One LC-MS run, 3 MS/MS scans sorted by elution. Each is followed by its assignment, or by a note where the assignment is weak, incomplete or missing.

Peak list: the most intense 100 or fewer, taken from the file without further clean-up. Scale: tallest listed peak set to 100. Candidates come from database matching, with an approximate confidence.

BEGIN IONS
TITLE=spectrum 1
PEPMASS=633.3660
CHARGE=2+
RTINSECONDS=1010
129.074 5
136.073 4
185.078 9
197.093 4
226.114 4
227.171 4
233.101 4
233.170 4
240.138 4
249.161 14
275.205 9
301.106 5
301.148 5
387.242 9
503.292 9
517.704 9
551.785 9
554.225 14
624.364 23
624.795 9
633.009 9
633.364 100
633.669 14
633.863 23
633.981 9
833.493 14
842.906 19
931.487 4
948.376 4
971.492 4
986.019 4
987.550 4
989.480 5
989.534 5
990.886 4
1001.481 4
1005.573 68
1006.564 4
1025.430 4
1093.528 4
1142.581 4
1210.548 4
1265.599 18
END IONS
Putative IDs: {"FLTANYPALKK": "85%", "another sequence or form": "15%"}
Chemical formula: C61H96N14O15; Monoisotopic mass: 1264.7180 Da; Error: -0.4 ppm; Intensity explained: 52%; Observed mass: 1264.717 Da
Fragment ions: imm Y (136.073); y2+ (275.205); y9++ (503.292); precursor-H2O++ (624.364); precursor++ (633.364); precursor++ iso1 (633.863); y7+ (833.493); y9-H2O+ (987.550); y9+ (1005.573)

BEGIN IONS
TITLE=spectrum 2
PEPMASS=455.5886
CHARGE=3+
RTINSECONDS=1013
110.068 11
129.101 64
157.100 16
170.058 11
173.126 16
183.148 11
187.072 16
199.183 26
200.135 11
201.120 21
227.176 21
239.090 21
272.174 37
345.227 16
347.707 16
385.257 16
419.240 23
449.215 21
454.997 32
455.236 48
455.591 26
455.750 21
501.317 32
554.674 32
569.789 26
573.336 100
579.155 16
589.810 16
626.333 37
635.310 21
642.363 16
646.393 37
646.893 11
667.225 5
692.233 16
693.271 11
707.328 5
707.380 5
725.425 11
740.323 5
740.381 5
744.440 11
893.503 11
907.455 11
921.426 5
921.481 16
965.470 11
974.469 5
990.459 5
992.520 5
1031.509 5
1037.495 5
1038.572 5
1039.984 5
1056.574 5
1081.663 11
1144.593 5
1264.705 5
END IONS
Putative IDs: {"IIEHELEGVGIR": "90%"}
Chemical formula: C60H101N17O19; Monoisotopic mass: 1363.7460 Da; Error: -1.5 ppm; Intensity explained: 21%; Observed mass: 1363.744 Da
Fragment ions: a2+ (199.183); b2+ (227.176); y3+ (345.227); precursor+++ (455.591); y5+ (501.317); y10++ (569.789); y11++ (626.333); y7-H2O+ (725.425); b8+ (921.481); y9-NH3+ (992.520)

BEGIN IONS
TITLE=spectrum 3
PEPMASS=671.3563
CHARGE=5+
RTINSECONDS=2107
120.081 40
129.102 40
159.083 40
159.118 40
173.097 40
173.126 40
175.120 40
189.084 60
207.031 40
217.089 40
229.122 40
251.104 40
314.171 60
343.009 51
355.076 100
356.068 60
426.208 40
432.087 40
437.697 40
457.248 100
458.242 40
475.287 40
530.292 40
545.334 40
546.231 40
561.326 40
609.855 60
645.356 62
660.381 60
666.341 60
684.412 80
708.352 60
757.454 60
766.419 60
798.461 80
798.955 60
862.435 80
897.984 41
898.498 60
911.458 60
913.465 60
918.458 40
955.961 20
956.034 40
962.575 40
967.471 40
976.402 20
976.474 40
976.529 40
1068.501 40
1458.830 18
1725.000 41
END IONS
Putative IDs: {"IGHKVEAQILEALEVDYIDESEVLTPADKK": "60%", "another sequence or form": "40%"}
Observed mass: 3351.745 Da
Fragment ions: y1-H2O+ (129.102); b10++ (545.334); b11++ (609.855); b12++ (645.356); y12++ (666.341); b14++ (766.419); y16++ (911.458); y17-NH3++ (967.471)

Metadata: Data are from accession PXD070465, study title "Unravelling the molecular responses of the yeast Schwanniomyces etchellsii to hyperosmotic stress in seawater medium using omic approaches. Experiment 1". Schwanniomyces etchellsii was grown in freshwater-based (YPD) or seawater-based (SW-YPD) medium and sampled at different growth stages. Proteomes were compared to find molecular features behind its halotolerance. Sample conditions: organism: Schwanniomyces etchellsii; strain: CECT 11406; material: yeast cells. Proteolysis: trypsin. Measurements were performed with TripleTOF 6600+ as the instrument.